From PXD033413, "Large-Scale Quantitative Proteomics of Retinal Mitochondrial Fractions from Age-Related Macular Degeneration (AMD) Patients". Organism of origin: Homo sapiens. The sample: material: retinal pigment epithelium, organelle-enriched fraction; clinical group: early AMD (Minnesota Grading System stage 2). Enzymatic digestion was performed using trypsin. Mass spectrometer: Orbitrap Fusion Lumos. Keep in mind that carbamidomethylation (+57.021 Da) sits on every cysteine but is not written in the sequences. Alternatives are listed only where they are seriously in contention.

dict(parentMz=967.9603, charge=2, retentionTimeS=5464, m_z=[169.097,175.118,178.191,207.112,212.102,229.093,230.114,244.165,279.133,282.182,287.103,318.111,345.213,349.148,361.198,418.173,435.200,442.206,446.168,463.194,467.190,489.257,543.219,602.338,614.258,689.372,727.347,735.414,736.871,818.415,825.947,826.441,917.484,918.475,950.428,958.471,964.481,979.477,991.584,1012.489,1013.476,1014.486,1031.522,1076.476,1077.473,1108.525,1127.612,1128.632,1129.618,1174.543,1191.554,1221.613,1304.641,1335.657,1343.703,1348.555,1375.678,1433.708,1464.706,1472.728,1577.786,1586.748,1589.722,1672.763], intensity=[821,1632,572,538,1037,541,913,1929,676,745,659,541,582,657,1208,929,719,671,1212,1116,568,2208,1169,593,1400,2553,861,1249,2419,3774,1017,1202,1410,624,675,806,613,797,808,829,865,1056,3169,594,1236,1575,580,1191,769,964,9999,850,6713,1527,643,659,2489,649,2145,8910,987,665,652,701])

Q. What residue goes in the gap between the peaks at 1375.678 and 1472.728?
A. A residue mass of 97.053, that of proline (P), matches the observed gap of 97.050.

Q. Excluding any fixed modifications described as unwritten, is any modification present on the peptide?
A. No, there is none to report.

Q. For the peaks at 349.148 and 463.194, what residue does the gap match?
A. The spacing of 114.046 matches asparagine (N), whose residue mass is 114.043.

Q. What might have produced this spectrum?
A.
1. FSNNPALCNVESIQWR: very strong, 99%

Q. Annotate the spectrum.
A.
* 169.097 = internal PA
* 175.118 = y1
* 207.112 = a2
* 212.102 = internal NP
* 229.093 = internal NN
* 282.182 = internal PAL
* 349.148 = b3
* 361.198 = y2
* 435.200 = a4
* 446.168 = b4-NH3
* 463.194 = b4
* 489.257 = y3
* 543.219 = b5-NH3
* 602.338 = y4
* 614.258 = b6-NH3
* 689.372 = y5
* 727.347 = b7-NH3
* 736.871 = y12²⁺
* 818.415 = y6
* 917.484 = y7
* 1031.522 = y8
* 1191.554 = y9
* 1304.641 = y10
* 1375.678 = y11
* 1472.728 = y12

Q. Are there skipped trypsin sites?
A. Missed cleavages: none.